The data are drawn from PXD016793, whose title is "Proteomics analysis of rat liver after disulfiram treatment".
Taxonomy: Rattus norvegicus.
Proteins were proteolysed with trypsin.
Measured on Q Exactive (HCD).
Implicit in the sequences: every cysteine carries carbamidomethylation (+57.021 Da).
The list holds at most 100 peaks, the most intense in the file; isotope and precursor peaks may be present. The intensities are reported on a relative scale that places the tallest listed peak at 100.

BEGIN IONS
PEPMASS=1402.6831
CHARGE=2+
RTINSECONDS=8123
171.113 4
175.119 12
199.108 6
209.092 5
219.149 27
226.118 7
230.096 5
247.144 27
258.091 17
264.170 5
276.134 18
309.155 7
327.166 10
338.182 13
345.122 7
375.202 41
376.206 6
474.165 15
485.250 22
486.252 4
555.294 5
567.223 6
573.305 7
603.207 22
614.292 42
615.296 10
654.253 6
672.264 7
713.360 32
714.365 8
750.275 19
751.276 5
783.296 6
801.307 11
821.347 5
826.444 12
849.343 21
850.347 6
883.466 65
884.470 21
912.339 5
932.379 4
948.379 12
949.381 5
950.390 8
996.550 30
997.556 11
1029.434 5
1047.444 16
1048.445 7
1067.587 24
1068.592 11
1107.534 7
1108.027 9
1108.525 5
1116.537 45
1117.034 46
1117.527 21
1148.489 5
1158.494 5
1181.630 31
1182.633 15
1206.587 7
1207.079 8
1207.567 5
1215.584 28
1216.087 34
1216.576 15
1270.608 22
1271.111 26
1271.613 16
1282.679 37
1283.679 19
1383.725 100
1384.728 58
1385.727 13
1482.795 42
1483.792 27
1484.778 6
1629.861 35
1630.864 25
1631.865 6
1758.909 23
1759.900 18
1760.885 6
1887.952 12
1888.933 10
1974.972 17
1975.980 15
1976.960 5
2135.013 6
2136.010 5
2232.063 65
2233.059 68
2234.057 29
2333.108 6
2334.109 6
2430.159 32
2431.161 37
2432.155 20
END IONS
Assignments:
| m/z | ion |
|---|---|
| 175.119 | y(1) +R |
| 338.182 | y(2) +Y |
| 485.250 | y(3) +F |
| 614.292 | y(4) +E |
| 713.360 | y(5) +V |
| 826.444 | y(6) +L |
| 883.466 | y(7) +G |
| 996.550 | y(8) +L |
| 1067.587 | y(9) +A |
| 1181.630 | y(10) +N |
| 1282.679 | y(11) +T |
| 1383.725 | y(12) +T |
| 1482.795 | y(13) +V |
| 1629.861 | y(14) +F |
| 1758.909 | y(15) +E |
| 1887.952 | y(16) +E |
| 1974.972 | y(17) +S |
| 2135.013 | y(18) +C |
| 2232.063 | y(19) +P |
| 1116.537 | y(19)(2+) |
| 2333.108 | y(20) +T |
| 2430.159 | y(21) +P |
| 1215.584 | y(21)(2+) |
| 247.144 | b(2) +VF |
| 375.202 | b(3) +Q |
| 573.305 | b(5) +PT |
| 1107.534 | y(19)-H2O(2+) |
| 1206.587 | y(21)-H2O(2+) |
| 1270.608 | y(22)-H2O(2+) |
| 555.294 | b(5)-H2O |
| 1029.434 | b(9)-NH3 |
| 219.149 | a(2) |
| 171.113 | int(LG) |
| 199.108 | int(PT) |
| 226.118 | int(QP) |
| 230.096 | int(PC-CO) |
| 258.091 | int(PC) |
| 276.134 | int(FQ) |
| 309.155 | int(QPT-H2O) |
| 327.166 | int(QPT) |
| 345.122 | int(PCS) |
| 474.165 | int(PCSE) |
| 603.207 | int(PCSEE) |
| 672.264 | int(PTPCSE) |
| 750.275 | int(PCSEEF) |
| 376.206 | b(3) 13C |
| 486.252 | y(3) 13C |
| 615.296 | y(4) 13C |
| 714.365 | y(5) 13C |
| 751.276 | int(PCSEEF) 13C |
| 884.470 | y(7) 13C |
| 997.556 | y(8) 13C |
| 1068.592 | y(9) 13C |
| 1108.027 | y(19)-H2O(2+) 13C |
| 1108.525 | y(19)-H2O(2+) 13C2 |
| 1117.034 | y(19)(2+) 13C |
| 1117.527 | y(19)(2+) 13C2 |
| 1182.633 | y(10) 13C |
| 1207.079 | y(21)-H2O(2+) 13C |
| 1216.087 | y(21)(2+) 13C |
| 1271.111 | y(22)-H2O(2+) 13C |
| 1271.613 | y(22)-H2O(2+) 13C2 |
| 1283.679 | y(11) 13C |
| 1384.728 | y(12) 13C |
| 1385.727 | y(12) 13C2 |
| 1483.792 | y(13) 13C |
| 1630.864 | y(14) 13C |
| 1631.865 | y(14) 13C2 |
| 1759.900 | y(15) 13C |
| 1975.980 | y(17) 13C |
| 2136.010 | y(18) 13C |
| 2233.059 | y(19) 13C |
| 2234.057 | y(19) 13C2 |
| 2334.109 | y(20) 13C |
| 2431.161 | y(21) 13C |
| 2432.155 | y(21) 13C2 |
Proposed peptides: {"VFQPTPCSEEFVTTNALGLVEFYR": "99%"}
Modified residues: only the fixed ones; Theoretical neutral mass: 2803.3527 Da; Error: -0.4 ppm; Intensity explained: 90%; Backbone bonds with an ion: 22 of 23; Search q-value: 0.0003